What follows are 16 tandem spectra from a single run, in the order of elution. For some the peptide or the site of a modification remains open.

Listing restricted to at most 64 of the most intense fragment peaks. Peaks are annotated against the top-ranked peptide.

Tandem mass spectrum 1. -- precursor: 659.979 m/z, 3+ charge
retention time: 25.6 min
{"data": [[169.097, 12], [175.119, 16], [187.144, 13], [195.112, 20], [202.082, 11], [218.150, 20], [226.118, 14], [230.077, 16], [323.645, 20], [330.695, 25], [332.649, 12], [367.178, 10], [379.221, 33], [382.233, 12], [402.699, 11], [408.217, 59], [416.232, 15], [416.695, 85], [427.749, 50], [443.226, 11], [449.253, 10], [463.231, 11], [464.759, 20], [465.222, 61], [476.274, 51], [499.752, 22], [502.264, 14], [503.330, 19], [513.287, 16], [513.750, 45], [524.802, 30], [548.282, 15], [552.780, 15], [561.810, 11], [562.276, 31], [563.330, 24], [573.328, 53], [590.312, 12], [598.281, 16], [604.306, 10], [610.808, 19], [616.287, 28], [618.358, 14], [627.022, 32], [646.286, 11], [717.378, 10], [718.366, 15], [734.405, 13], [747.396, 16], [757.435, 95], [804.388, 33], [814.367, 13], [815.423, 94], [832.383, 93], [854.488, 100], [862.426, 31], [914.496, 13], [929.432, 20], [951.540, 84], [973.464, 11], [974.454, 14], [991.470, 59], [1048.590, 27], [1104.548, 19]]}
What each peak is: none
Top hit: no peptide assigned

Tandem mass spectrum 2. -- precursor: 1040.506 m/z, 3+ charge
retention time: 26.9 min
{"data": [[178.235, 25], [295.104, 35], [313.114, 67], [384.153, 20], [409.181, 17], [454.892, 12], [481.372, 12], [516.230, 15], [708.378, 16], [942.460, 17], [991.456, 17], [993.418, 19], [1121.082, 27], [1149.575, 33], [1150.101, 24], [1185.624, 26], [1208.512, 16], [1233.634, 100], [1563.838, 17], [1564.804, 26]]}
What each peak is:
- y7, 708.378
- y22++, 1121.082
- y23++, 1149.575
- y25++, 1233.634
Top hit: QTS[+79.9663]QQPAGPPAQQRPPPQGGPPQPGPGPQR isolated at M+1 (about even, 40%) / QT[+79.9663]SQQPAGPPAQQRPPPQGGPPQPGPGPQR isolated at M+1 (less likely, 20%)

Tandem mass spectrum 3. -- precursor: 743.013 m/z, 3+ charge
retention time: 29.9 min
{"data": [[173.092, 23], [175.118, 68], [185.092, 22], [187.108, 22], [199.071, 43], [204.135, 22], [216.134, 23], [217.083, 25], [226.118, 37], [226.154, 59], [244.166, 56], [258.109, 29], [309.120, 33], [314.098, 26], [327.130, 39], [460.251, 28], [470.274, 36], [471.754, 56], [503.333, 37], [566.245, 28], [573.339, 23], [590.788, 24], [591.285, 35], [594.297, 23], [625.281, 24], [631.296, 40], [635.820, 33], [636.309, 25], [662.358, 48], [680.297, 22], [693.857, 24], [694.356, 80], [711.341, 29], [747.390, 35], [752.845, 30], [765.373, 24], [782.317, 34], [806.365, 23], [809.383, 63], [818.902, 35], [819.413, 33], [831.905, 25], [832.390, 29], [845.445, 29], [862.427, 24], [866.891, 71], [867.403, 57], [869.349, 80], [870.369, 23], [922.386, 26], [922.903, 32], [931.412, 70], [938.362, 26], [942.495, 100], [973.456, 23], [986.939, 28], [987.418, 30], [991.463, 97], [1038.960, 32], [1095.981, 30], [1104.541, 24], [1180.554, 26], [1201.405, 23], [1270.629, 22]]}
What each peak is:
- y1, 175.118
- y4, 460.251
- y5, 573.339
- y8, 845.445
- y9, 942.495
- y9++, 471.754
- b2, 216.134
- y17-NH3++, 870.369
Top hit: SKSPASTSSVN[+0.9840]GT[+79.9663]PGSQLSTPR (about even, 60%) / SKS[+79.9663]PASTSSVNGTPGSQLSTPR isolated at M+1 (less likely, 10%)

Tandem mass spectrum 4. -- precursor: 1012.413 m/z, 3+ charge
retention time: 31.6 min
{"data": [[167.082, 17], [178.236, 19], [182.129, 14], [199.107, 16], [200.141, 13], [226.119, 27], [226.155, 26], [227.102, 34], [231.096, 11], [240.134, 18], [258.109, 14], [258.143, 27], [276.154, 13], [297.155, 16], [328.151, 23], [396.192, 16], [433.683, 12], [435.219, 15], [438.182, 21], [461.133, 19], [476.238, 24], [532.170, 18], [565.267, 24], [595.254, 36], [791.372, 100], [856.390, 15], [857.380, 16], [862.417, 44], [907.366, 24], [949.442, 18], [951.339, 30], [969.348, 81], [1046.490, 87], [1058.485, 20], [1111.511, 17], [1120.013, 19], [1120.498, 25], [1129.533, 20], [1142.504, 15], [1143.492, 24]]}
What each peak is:
- y5, 435.219
- y6, 595.254
- y8, 791.372
- y8++, 396.192
- y9, 862.417
- y10, 949.442
- y11, 1046.490
- y19++, 907.366
- y12-H3PO4, 1129.533
- y12-H3PO4++, 565.267
- y23-NH3++, 1120.498
Top hit: GSEPET[+79.9663]PSEKVEGSNGAAT[+79.9663]PSAPVC[+57.0215]GSGSK isolated at M+1 (about even, 50%) / GS[+79.9663]EPETPSEKVEGSNGAAT[+79.9663]PSAPVC[+57.0215]GSGSK isolated at M+1 (less likely, 15%) / GSEPETPS[+79.9663]EKVEGSNGAAT[+79.9663]PSAPVC[+57.0215]GSGSK isolated at M+1 (less likely, 10%) / GSEPETPSEKVEGS[+79.9663]NGAAT[+79.9663]PSAPVC[+57.0215]GSGSK isolated at M+1 (less likely, 5%)
Species: Mus musculus

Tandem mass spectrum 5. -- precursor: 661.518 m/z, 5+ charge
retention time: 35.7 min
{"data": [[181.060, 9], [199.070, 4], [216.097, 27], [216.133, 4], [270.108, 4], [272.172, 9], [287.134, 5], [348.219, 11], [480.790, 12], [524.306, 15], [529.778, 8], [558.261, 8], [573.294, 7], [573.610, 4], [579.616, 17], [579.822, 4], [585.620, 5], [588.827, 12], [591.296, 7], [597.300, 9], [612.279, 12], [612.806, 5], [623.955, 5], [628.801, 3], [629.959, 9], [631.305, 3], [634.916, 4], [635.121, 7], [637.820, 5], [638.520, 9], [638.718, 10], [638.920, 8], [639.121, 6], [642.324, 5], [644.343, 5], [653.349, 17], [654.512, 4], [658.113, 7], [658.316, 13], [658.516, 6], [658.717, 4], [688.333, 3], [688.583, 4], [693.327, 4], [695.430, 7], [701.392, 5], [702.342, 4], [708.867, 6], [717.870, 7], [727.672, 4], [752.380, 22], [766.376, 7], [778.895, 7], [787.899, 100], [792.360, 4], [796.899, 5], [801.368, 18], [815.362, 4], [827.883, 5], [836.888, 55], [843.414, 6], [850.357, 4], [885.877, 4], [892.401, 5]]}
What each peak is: none
Top hit: no reliable match

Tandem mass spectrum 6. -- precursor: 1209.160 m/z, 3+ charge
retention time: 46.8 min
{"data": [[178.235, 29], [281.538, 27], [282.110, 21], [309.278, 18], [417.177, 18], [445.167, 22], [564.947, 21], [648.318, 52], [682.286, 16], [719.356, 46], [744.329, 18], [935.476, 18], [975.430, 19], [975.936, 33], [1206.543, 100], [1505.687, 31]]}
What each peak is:
- y6, 648.318
- y7, 719.356
- y12, 1206.543
- y15, 1505.687
- y19-H3PO4++, 975.430
- y19-H3PO4++ 13C, 975.936
Top hit: TNDSTEQNVSDGTPMPDS[+79.9663]YPTTPSSTDAPTSESK isolated at M+1 (about even, 40%) / TNDSTEQNVSDGT[+79.9663]PMPDSYPTTPSSTDAPTSESK isolated at M+1 (less likely, 5%)

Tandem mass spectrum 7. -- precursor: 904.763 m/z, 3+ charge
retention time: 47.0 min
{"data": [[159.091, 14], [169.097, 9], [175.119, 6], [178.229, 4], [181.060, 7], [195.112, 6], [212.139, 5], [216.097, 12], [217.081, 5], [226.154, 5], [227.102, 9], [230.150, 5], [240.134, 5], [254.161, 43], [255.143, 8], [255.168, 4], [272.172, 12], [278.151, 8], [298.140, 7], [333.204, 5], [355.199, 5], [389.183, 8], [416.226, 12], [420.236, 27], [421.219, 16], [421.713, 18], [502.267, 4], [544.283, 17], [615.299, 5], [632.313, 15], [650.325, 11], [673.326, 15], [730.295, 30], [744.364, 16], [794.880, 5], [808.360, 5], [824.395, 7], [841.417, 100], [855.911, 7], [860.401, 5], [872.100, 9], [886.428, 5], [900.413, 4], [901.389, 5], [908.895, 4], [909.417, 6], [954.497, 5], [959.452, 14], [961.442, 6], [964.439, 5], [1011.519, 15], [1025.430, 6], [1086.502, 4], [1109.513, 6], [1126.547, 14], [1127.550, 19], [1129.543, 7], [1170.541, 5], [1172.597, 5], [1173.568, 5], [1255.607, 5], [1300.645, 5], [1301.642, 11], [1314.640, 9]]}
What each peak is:
- y2, 278.151
- b2, 226.154
- b3++, 195.112
- b11, 1300.645
- y9-H3PO4, 959.452
- y10-H3PO4++, 544.283
- y16-H3PO4++, 900.413
- b11 13C, 1301.642
Top hit: KPYQLIAQDNEPEKPVADS[+79.9663]ETKM isolated at M+1 (less likely, 35%) / KPYQLIAQDNEPEKPVADSET[+79.9663]KM isolated at M+1 (less likely, 10%) / KPYQLIAQDN[+0.9840]EPEKPVADS[+79.9663]ETKM (less likely, 10%) / TARPFGIQSPGTSQIEQS[+79.9663]PMMGRR (less likely, 5%)

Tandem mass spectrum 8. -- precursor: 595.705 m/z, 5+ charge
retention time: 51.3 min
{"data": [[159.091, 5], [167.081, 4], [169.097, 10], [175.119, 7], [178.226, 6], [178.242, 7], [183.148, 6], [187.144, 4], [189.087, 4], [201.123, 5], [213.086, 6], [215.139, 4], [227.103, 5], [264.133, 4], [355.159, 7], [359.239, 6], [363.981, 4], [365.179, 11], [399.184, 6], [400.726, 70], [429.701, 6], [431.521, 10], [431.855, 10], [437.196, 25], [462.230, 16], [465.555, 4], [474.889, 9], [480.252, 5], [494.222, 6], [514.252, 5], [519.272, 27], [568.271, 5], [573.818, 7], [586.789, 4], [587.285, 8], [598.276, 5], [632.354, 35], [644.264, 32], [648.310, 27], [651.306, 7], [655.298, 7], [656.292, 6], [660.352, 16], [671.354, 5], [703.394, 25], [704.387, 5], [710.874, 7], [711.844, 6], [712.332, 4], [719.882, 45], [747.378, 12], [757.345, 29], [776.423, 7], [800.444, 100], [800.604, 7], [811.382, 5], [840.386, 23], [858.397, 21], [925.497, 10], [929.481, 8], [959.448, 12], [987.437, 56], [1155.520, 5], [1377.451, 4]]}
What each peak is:
- y6, 660.352
- y8, 925.497
- y12++, 671.354
- y13++, 719.882
- y13+++, 480.252
- y14++, 776.423
- b6++, 399.184
- b9++, 598.276
- b10++, 655.298
- b10+++, 437.196
- b11++, 711.844
- b11+++, 474.889
- y13-H2O++, 710.874
Top hit: KFES[+79.9663]PKFNHNLLPSETVHKPELSSK isolated at M+1 (less likely, 25%)

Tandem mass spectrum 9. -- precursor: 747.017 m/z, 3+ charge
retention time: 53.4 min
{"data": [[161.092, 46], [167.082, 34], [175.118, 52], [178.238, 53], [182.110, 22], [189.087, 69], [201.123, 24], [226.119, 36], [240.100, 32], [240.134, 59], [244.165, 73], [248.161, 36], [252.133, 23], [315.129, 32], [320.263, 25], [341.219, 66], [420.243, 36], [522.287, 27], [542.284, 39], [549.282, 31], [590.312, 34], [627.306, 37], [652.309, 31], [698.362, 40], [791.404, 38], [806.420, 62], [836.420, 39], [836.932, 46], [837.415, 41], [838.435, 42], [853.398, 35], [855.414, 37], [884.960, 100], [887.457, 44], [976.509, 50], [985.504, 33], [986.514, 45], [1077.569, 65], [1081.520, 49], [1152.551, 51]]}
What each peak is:
- y2, 248.161
- y4, 420.243
- y5, 549.282
- y8, 806.420
- y10, 976.509
- y11, 1077.569
- y17++, 836.420
- y18++, 884.960
- b2, 189.087
- a2, 161.092
- int. PGA, 226.119
Top hit: TSS[+79.9663]NPGALSHETGLSGLETATK isolated at M+1 (about even, 55%) / TS[+79.9663]SNPGALSHETGLSGLETATK isolated at M+1 (less likely, 20%) / T[+79.9663]SSNPGALSHETGLSGLETATK isolated at M+1 (less likely, 10%)
Species: Mus musculus

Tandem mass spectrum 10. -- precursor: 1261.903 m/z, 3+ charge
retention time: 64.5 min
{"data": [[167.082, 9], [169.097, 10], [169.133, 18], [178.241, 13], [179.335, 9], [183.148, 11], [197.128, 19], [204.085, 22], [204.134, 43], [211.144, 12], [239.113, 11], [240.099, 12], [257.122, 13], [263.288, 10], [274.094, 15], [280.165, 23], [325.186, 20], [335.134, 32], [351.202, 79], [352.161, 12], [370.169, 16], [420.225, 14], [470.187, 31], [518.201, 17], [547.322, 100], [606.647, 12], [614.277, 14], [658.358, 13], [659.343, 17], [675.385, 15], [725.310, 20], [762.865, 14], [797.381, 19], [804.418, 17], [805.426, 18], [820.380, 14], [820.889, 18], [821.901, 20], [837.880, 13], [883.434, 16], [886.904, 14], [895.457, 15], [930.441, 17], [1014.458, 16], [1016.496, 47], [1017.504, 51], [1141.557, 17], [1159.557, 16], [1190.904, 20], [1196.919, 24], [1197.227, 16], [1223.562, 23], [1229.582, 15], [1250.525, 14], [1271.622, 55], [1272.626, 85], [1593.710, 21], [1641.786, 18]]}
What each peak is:
- y2, 204.134
- y3, 351.202
- y5, 547.322
- y6, 675.385
- y7, 804.418
- y9, 1016.496
- y12, 1271.622
- y16++, 820.889
- y6-NH3, 658.358
- int. QPV, 325.186
- int. PGSQ, 370.169
- int. PDEQ, 470.187
- y7 13C, 805.426
- y9 13C, 1017.504
- y12 13C, 1272.626
Top hit: EGS[+79.9663]PLKEESLAREDS[+79.9663]PLGSPGSQPGTPDEQPVFGK isolated at M+1 (less likely, 25%) / EGS[+79.9663]PLKEESLAREDSPLGS[+79.9663]PGSQPGTPDEQPVFGK isolated at M+1 (less likely, 15%) / EGS[+79.9663]PLKEES[+79.9663]LAREDSPLGSPGSQPGTPDEQPVFGK isolated at M+1 (less likely, 5%) / EGSPLKEESLAREDS[+79.9663]PLGS[+79.9663]PGSQPGTPDEQPVFGK isolated at M+1 (less likely, 5%)

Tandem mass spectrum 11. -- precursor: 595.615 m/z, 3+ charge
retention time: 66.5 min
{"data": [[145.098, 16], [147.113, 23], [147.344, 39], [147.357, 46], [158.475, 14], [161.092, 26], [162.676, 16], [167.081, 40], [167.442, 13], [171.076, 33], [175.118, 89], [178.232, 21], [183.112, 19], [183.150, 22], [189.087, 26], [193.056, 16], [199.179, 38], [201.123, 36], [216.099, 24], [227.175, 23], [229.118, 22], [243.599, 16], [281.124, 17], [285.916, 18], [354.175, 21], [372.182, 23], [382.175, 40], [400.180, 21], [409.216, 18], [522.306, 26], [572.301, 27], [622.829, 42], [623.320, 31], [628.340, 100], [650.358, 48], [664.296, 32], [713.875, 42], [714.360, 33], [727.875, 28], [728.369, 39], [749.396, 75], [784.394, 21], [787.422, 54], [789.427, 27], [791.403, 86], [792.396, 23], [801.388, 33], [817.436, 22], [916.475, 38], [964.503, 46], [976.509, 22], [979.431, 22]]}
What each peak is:
- y1, 175.118
- y3, 409.216
- y4, 522.306
- y5, 650.358
- y6, 787.422
- y7, 916.475
- y9++, 572.301
- y10++, 622.829
- b2, 189.087
- y12-H3PO4++, 713.875
- y13-H3PO4++, 749.396
- b2-H2O, 171.076
- b9-H2O, 979.431
- a2, 161.092
Top hit: STAS[+79.9663]LTNLEHQIYAR isolated at M+1 (highly likely, 95%)
Theoretical neutral mass: 1782.8302 Da
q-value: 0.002
Species: Mus musculus
Stretches of unproven order: S1-T2, A3-L5, N7-L8, Y13-A14

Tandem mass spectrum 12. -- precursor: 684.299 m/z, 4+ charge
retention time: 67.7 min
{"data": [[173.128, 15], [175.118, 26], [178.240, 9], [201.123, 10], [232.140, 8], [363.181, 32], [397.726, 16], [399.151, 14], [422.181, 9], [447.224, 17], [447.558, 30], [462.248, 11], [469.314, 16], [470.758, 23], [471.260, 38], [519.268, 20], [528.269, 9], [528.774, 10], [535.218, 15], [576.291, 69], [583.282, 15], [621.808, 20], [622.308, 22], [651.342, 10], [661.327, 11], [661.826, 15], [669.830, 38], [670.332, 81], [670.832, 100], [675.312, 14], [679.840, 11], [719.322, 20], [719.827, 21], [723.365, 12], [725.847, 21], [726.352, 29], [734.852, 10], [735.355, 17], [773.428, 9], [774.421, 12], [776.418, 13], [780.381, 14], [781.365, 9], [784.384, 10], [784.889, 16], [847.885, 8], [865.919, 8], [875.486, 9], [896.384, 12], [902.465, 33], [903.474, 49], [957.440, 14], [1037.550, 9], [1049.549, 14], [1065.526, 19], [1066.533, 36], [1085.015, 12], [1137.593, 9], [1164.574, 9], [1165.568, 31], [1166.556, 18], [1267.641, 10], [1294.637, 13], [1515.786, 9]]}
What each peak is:
- y1, 175.118
- y2, 232.140
- y3, 363.181
- y4, 462.248
- y5, 519.268
- y6, 576.291
- y7, 723.365
- y8, 780.381
- b7++, 399.151
- b16++, 896.384
- b18-H3PO4++, 957.440
Top hit: ASS[+79.9663]KN[+0.9840]DLQSPTEHISDYGFGGVMGR (about even, 45%) / ASSKNDLQS[+79.9663]PTEHISDYGFGGVMGR isolated at M+1 (less likely, 20%) / ASS[+79.9663]KNDLQ[+0.9840]SPTEHISDYGFGGVMGR (less likely, 10%)

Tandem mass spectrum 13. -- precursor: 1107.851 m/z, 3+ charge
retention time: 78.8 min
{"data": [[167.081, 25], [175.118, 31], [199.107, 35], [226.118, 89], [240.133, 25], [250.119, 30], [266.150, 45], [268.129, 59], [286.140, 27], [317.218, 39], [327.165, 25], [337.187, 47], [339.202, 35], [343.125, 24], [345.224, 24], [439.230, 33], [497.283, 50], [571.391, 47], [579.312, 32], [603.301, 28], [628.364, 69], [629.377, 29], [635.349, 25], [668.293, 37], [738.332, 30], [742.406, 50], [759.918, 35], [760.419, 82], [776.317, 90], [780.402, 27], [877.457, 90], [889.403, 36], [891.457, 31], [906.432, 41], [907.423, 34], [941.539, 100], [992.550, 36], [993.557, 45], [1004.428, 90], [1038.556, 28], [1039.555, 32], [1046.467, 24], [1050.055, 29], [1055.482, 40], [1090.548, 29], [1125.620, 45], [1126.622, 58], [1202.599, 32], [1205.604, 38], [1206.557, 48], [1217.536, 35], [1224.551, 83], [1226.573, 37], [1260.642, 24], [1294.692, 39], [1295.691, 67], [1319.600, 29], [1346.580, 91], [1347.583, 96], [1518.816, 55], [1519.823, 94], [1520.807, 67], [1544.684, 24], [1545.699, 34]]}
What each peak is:
- y1, 175.118
- y3, 345.224
- y5, 571.391
- y9, 941.539
- y11, 1205.604
- y11++, 603.301
- b7, 776.317
- b8, 889.403
- b9, 1004.428
- b12, 1217.536
- b13, 1346.580
- b15, 1544.684
- y13-H3PO4, 1295.691
- int. IN[+0.9840]G, 286.140
- b13 13C, 1347.583
- b15 13C, 1545.699
Top hit: RDTSSNDIN[+0.9840]GGVEPTPSTVSTPS[+79.9663]PSADLLGLR (highly likely, 90%)
Theoretical neutral mass: 3320.5409 Da
Species: Mus musculus
Stretches of unproven order: R1-D7, G10-V12, P14-T15, P16-T21, P22-S23, P24-D27, G30-L31

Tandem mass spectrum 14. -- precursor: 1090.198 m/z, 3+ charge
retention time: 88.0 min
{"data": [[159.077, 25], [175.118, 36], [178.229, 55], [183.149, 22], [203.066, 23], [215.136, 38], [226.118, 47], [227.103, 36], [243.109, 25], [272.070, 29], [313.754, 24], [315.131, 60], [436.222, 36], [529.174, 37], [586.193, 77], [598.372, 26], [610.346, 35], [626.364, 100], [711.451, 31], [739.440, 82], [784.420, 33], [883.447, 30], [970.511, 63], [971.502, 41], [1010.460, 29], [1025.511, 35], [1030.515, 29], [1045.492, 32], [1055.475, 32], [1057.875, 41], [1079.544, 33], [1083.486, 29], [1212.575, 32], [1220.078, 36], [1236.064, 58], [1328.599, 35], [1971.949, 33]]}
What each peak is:
- y1, 175.118
- y8, 784.420
- y9, 970.511
- y12, 1328.599
- b6, 626.364
- b7, 739.440
- b19-NH3++, 1083.486
- a7, 711.451
Top hit: RELAGVLPQVHGS[+79.9663]WESLNEDWSAPPASVR isolated at M+1 (less likely, 35%) / RELAGVLPQVHGSWES[+79.9663]LNEDWSAPPASVR isolated at M+1 (less likely, 25%)

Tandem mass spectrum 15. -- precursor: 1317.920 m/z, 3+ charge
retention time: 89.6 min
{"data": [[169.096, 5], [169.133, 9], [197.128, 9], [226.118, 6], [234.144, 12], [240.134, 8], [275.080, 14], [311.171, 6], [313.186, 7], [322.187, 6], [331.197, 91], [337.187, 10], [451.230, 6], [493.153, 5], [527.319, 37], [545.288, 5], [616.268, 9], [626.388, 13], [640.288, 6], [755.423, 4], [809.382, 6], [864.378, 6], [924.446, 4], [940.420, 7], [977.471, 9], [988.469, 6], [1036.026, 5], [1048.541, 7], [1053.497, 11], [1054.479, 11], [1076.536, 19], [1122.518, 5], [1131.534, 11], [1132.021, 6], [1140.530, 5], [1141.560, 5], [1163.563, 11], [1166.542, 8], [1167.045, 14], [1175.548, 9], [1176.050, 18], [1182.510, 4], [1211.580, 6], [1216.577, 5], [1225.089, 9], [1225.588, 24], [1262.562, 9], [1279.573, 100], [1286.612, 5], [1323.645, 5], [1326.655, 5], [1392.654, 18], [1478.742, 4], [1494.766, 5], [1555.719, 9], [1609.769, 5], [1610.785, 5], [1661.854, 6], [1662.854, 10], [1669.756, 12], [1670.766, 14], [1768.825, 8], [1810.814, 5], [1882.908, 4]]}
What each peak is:
- y2, 322.187
- y3, 451.230
- y3++, 226.118
- y6, 809.382
- y7, 940.420
- y9, 1182.510
- y10, 1279.573
- y10++, 640.288
- y11, 1392.654
- y12, 1555.719
- y13, 1669.756
- y14, 1768.825
- b2, 275.080
- y10-NH3, 1262.562
- int. PS[+79.9663]PM, 493.153
- y13 13C, 1670.766
Top hit: NC[+57.0215]PS[+79.9663]PMQTGAATDDSKTNLIVNYLPQNMTQEEFR isolated at M+1 (about even, 55%) / NC[+57.0215]PSPMQTGAATDDS[+79.9663]KTNLIVNYLPQNMTQEEFR isolated at M+1 (less likely, 10%) / NC[+57.0215]PSPMQT[+79.9663]GAATDDSKTNLIVNYLPQNMTQEEFR isolated at M+1 (less likely, 10%) / NC[+57.0215]PSPMQTGAAT[+79.9663]DDSKTNLIVNYLPQNMTQEEFR isolated at M+1 (less likely, 5%)
Species: Mus musculus

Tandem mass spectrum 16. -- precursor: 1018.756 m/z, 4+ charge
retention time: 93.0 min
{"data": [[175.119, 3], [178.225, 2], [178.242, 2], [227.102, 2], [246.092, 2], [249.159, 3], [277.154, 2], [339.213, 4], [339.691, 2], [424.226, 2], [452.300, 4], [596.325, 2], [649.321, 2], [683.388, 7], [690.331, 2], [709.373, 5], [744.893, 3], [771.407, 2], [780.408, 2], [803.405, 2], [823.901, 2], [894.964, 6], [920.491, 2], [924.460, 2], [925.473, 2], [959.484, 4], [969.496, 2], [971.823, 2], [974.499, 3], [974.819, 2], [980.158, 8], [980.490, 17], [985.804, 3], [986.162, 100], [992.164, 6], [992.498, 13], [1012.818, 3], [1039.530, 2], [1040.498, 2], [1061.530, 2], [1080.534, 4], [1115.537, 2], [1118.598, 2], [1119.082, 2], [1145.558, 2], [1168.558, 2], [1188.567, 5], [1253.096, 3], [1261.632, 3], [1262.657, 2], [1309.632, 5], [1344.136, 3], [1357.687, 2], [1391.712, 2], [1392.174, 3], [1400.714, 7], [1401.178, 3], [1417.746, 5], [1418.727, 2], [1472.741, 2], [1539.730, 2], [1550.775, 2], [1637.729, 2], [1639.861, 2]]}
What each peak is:
- y6, 683.388
- y10, 1115.537
- b2, 277.154
- b3, 424.226
- b8, 974.499
- b15, 1639.861
- b20++, 1080.534
- b26+++, 986.162
- y9-H3PO4, 920.491
- y12-H3PO4++, 649.321
- y14-H2O, 1637.729
- y20-H3PO4++, 1119.082
- a2, 249.159
Top hit: LYFAQTLHIGSSHLAPPNPDKQFLIS[+79.9663]PPAS[+79.9663]PPVGWK isolated at M+1 (more likely than not, 80%)

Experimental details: In terms of species, the sample is from Mus musculus. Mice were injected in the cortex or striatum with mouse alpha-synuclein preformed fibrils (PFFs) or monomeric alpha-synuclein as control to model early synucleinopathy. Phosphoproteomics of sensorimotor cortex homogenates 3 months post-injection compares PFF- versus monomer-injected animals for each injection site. Cortex homogenized in ammonium bicarbonate with inhibitors, acetone precipitated, reduced/alkylated (iodoethanol), barocycler trypsin digestion, C18 desalting, PolyMAC phosphopeptide enrichment; nanoLC C18 160-min gradient, Orbitrap Fusion Lumos DDA HCD. Sample conditions: strain: C57; material: sensorimotor cortex homogenate; treatment: alpha-synuclein preformed fibrils; time: 3 months post-injection; extract: phosphopeptide enrichment (PolyMAC). Enzymatic digestion was performed using trypsin. Fragmentation by HCD; spectra measured on Orbitrap Fusion Lumos.